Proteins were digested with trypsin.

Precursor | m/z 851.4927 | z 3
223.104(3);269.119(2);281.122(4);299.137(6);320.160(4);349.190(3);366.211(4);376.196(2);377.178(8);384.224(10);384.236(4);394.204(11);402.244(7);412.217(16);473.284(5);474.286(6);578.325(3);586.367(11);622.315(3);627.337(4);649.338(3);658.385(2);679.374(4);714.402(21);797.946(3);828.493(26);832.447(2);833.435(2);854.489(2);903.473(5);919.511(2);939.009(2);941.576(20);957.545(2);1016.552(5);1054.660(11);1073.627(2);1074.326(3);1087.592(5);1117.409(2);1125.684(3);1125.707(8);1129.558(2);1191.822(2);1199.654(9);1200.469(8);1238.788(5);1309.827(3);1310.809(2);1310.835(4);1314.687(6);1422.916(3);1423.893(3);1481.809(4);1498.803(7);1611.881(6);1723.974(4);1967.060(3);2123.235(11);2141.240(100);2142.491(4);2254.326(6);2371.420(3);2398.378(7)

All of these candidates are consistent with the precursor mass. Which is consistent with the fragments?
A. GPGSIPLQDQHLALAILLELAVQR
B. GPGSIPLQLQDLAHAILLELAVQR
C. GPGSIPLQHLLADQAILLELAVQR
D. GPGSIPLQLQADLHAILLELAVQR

Best fit: A

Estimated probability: 99%
Fragment assignments: y3 (402.244) | y4 (473.284) | y5 (586.367) | y7 (828.493) | y8 (941.576) | y9 (1054.660) | y10 (1125.707) | y11 (1238.788) | y12 (1309.827) | y13 (1422.916) | y19 (2141.240) | y20 (2254.326) | y22 (2398.378) | b4 (299.137) | b5 (412.217) | b12++ (622.315) | b13 (1314.687) | b15 (1498.803) | b16 (1611.881) | y3-H2O (384.236) | y17-NH3++ (957.545) | y19-H2O (2123.235) | b4-H2O (281.122) | b5-H2O (394.204) | b13-NH3++ (649.338) | b16-NH3++ (797.946) | b17-NH3++ (854.489) | a5 (384.224) | y12 13C (1310.835)